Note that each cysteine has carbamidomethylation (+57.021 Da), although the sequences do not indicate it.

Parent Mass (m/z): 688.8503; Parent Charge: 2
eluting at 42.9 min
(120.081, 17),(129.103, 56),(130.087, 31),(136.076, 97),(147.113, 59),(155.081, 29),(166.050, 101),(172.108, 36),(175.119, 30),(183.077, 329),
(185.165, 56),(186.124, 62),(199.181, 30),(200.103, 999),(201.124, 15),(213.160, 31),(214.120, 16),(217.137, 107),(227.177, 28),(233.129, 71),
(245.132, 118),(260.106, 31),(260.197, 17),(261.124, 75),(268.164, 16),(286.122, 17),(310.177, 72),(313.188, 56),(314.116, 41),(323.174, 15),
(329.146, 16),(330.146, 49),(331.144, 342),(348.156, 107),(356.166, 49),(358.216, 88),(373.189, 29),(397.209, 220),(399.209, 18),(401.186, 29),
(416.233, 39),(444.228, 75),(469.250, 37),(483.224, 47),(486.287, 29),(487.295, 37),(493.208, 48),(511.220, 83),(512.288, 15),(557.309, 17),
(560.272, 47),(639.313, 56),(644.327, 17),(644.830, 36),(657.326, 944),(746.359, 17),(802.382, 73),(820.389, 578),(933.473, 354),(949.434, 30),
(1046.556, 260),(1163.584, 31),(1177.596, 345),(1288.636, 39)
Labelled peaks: 129.103 y1-H2O; 130.087 y1-NH3; 136.076 Imm-Y; 147.113 y1; 172.108 a2; 183.077 b2-NH3; 199.181 internal LL-CO; 200.103 b2; 217.137 internal ML-CO; 227.177 internal LL; 233.129 internal YP-CO; 245.132 internal ML; 260.106 internal QM; 261.124 internal YP; 310.177 y2; 314.116 b3-NH3; 330.146 internal PYS-H2O; 331.144 b3; 348.156 internal PYS; 358.216 internal MLL; 373.189 internal QML; 397.209 y3; 416.233 a4; 444.228 b4; 487.295 internal LLYP; 511.220 internal YPYS; 557.309 b5; 560.272 y4; 639.313 y5-H2O; 644.327 y10-H2O++; 657.326 y5; 802.382 y6-H2O; 820.389 y6; 933.473 y7; 1046.556 y8; 1177.596 y9; 1288.636 y10-NH3
Leading candidate: AQMLLYPYSYK
Conf.: very high, 99%
Modified residues: none | Calculated mass: 1375.6846 Da | Mass error: +1.0 ppm | Intensity explained: 87% | Protein match: Carboxypeptidase A6 (CPA6, Q8N4T0) | Location: 327-337 | Species: Homo sapiens | Neutral mass: 1375.686 Da

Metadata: The sample was prepared from Homo sapiens. MS2 fragmentation method: HCD.